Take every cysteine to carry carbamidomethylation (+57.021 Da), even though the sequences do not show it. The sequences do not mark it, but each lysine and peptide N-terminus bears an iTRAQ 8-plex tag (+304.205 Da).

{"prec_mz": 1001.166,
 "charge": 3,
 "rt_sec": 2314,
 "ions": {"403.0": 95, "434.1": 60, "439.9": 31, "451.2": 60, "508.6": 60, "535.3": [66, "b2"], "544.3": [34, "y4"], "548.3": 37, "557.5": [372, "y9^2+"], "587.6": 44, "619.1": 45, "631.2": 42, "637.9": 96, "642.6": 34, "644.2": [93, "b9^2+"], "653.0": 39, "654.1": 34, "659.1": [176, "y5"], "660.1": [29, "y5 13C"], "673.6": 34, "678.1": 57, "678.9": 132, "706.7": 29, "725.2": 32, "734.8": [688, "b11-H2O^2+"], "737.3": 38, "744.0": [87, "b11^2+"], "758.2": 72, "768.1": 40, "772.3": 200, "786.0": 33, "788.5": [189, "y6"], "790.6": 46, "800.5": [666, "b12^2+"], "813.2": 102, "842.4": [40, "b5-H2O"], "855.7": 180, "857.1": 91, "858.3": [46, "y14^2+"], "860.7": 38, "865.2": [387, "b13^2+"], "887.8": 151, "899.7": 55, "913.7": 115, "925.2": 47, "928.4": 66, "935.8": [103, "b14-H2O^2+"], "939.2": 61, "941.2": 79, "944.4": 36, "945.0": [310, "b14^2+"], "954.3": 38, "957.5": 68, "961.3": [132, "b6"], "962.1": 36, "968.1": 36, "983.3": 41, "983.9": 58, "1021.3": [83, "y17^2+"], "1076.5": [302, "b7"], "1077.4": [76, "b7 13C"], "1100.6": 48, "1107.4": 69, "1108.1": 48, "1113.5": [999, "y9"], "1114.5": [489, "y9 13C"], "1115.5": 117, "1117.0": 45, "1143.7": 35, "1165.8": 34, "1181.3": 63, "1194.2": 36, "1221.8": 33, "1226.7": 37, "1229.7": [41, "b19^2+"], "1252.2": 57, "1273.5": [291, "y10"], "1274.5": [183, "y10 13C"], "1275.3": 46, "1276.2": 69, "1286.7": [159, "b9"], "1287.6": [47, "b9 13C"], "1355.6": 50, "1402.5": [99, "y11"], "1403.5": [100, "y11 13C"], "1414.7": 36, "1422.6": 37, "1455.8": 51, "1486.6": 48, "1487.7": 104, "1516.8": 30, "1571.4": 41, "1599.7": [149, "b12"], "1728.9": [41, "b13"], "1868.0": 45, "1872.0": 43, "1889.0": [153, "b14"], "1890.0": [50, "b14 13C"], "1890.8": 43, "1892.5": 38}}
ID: ETPDITDPLSLLECPPMEDQLQR
Confidence in the match: 99%
Also possible: none
Mods: only the fixed ones | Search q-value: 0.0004 | From protein: Elongator complex protein 2 (ELP2, P42935) | Species: Saccharomyces cerevisiae | Residues whose order the peaks leave open: E1-T2, P3-T6, P8-L9, S10-L11, P15-M17, Q20-R23

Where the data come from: The sample under study is from Saccharomyces cerevisiae. For digestion, trypsin was used. The experiment used CID for fragmentation. Fragment m/z values are accurate only to about 0.5.